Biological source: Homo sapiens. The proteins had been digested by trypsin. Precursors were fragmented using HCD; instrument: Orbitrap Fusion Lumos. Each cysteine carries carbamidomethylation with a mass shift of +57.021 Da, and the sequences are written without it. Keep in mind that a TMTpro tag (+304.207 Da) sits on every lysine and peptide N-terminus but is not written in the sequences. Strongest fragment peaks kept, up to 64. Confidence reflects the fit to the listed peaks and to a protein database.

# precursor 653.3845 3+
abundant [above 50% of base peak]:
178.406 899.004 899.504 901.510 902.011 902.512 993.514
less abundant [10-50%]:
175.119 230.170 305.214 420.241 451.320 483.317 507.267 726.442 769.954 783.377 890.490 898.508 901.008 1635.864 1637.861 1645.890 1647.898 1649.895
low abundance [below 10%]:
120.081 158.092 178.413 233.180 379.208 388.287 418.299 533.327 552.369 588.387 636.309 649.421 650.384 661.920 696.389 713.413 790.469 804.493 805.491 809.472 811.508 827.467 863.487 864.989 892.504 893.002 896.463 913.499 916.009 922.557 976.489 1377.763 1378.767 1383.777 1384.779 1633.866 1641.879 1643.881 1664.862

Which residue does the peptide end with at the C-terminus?
R, arginine.

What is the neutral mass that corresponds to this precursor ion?
The value is 1957.132 Da, the product of (m/z − 1.00728) and 3.

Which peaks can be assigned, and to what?
y1 +R = 175.119, y3 +FG = 379.208, y4 +Q = 507.267, y5 +E = 636.309, y6 +F = 783.377, y7 +I = 896.463, y8 +P = 993.514, y9^2+ +K = 713.413, y10^2+ +L = 769.954, b1 +D = 420.241, b2 +L = 533.327, b3^2+ +K = 483.317, b5^2+ +PI = 588.387, b6^2+ +F = 661.920, b7^2+ +E = 726.442, b8^2+ +Q = 790.469, y1-NH3 = 158.092, y8-NH3 = 976.489, F immonium = 120.081, cleaved tag = 305.214

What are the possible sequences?
DLKPIFEQFGR (85%) or DLKPLFEQFGR (10%)

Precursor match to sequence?
The calculated m/z is 653.3834, so the error is +1.8 ppm.